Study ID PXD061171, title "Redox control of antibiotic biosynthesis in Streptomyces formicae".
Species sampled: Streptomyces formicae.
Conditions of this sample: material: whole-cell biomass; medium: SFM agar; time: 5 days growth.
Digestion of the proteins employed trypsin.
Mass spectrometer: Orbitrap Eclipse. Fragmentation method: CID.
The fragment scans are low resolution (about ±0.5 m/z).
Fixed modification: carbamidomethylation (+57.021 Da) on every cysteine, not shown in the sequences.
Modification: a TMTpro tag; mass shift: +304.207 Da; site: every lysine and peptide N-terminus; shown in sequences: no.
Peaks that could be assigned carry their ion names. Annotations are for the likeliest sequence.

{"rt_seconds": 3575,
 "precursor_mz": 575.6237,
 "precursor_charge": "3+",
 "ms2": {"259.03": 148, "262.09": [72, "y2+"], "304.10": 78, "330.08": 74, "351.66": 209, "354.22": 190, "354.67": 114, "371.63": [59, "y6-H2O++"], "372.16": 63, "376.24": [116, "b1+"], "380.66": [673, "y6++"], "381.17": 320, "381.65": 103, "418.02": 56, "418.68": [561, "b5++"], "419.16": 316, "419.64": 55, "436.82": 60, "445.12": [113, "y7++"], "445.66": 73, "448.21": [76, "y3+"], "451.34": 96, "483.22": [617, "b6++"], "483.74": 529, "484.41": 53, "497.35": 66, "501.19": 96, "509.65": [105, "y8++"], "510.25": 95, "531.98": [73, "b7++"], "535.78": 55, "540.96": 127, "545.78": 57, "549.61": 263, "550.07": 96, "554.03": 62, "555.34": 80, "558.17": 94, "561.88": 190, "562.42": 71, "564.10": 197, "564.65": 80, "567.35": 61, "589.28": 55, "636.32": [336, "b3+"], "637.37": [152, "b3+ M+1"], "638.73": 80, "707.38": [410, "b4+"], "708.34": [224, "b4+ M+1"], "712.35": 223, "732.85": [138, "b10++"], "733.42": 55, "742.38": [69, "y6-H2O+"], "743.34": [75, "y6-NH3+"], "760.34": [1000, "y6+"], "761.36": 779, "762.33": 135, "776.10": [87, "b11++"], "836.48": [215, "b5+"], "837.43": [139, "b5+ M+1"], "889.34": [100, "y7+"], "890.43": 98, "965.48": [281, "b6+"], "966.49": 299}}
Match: APYAEEPTNWSR (confident)
Chemical formula: C71[13C]7H114N18[15N]2O24
Precursor error: +0.1 ppm
Backbone bonds with an ion: 9 of 11
Measured neutral mass: 1723.849 Da